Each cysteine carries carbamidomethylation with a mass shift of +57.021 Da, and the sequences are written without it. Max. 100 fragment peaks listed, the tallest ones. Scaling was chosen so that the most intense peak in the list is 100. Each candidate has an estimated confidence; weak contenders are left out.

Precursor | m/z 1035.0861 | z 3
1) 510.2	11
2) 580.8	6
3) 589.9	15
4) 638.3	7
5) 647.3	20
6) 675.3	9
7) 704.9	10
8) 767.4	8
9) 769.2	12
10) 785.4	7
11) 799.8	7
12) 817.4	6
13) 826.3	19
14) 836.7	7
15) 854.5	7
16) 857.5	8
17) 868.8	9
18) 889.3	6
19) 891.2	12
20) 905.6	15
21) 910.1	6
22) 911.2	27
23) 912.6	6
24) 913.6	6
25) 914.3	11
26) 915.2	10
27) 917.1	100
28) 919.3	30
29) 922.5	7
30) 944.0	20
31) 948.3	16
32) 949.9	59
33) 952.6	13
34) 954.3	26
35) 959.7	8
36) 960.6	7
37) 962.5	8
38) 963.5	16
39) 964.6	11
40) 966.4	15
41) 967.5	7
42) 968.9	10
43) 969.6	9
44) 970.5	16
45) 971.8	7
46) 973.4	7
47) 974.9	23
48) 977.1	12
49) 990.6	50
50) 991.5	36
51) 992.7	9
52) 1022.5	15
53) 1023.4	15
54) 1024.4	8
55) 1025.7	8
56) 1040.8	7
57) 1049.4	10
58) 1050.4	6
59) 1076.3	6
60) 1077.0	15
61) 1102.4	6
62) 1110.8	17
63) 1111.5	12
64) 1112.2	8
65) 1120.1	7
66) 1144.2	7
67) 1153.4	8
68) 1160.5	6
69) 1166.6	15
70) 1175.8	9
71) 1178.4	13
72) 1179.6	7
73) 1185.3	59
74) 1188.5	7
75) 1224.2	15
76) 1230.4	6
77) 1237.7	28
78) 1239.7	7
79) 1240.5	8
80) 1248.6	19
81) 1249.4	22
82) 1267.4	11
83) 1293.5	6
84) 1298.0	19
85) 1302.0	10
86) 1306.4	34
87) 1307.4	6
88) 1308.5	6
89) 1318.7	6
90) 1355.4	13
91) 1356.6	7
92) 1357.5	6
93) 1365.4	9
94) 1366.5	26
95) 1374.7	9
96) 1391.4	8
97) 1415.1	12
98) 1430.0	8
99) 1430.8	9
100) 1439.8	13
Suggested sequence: WAHDKFS[Phospho]GEEGEIEDDESGTENREEK [99%]
Elemental formula: C125H184N35O56P; Calculated monoisotopic mass: 3102.2364 Da; Mass error: +0.0 ppm; Share of listed intensity explained: 33%; Backbone bonds with an ion: 13 of 25; Observed mass: 3102.236 Da
Labelled peaks:
- 510.2: b4
- 589.9: y10++
- 638.3: b5
- 647.3: y11++
- 675.3: y5
- 704.9: y12++
- 769.2: y13++
- 785.4: b6
- 826.3: y14++
- 854.5: b7-H3PO4
- 914.3: b16-H3PO4++
- 917.1: y24-H3PO4+++
- 919.3: y16++
- 952.6: b7
- 962.5: y8
- 963.5: b16++
- 1022.5: b18-H3PO4++
- 1049.4: y9
- 1050.4: y9 13C
- 1178.4: y10
- 1248.6: y22-H3PO4++
- 1267.4: b10
- 1293.5: y11
- 1298.0: y22++
- 1306.4: y23-H3PO4++ or b11-H2O
- 1355.4: y23++ or b12-H3PO4
- 1374.7: y24-H3PO4++
- 1430.0: b25-H3PO4++

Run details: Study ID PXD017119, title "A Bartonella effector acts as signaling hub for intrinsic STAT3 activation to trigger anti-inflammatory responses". The sample analysed here came from Mus musculus. Sample conditions: strain: JAWS II; extract: TiO2 phosphopeptide enrichment. These spectra were measured on LTQ Orbitrap Elite. Fragment masses are of low resolution, good to about 0.5 m/z.